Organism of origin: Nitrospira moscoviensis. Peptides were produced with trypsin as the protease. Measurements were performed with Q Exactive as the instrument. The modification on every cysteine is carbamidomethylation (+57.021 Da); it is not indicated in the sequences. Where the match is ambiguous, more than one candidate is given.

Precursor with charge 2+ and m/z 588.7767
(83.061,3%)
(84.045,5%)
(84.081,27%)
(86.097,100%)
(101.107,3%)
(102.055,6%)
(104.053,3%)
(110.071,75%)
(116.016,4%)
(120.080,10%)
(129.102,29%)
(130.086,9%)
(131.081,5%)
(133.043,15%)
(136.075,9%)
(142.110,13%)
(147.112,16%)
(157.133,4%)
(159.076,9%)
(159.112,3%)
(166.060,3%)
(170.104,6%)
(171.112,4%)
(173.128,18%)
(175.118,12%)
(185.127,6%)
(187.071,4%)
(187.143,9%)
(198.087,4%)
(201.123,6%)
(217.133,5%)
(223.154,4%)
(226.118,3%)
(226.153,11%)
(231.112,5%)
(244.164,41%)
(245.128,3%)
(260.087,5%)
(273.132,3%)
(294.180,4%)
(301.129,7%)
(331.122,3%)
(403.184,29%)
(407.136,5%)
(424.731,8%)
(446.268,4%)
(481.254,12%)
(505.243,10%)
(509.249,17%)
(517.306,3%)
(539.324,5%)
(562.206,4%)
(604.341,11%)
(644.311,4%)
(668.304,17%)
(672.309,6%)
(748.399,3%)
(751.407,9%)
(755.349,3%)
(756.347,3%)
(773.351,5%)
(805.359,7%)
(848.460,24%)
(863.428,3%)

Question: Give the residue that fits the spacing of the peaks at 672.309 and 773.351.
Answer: The observed gap, 101.042, agrees with the residue mass of threonine (T), 101.048.

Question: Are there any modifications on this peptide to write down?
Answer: Yes. Modification entry: cyclisation to pyroglutamate on the N-terminus.

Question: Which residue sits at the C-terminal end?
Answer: Residue: lysine (K).

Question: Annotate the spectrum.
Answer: 147.112 y_1, 244.164 y_2, 505.243 y_4, 668.304 y_5, 805.359 y_6, 403.184 y_6++, 509.249 b_4, 672.309 b_5, 773.351 b_6, 129.102 y_1-H2O, 130.086 y_1-NH3, 226.153 y_2-H2O, 755.349 b_6-H2O, 84.045 a_1, 231.112 a_2, 481.254 a_4, 644.311 a_5, 273.132 internal HY-CO, 301.129 internal HY, 562.206 internal HYTC, 84.081 K-NH3 immonium, 86.097 L/I immonium, 101.107 K immonium, 110.071 H immonium, 120.080 F immonium, 133.043 C(cam) immonium, 136.075 Y immonium

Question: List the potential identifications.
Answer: (-17.03)-QFIHYTCPK 0.99

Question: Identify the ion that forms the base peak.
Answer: The peak at m/z 86.097 comes from L/I immonium, that is, the immonium ion of leucine or isoleucine.

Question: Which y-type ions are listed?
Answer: y1, y2, y4, y5 and y6.

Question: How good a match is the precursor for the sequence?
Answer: Expected m/z 588.7790; deviation -3.8 ppm.

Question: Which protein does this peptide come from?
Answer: Uncharacterized protein (NITMOv2_0589, A0A0K2G7W9), residues 36 to 44.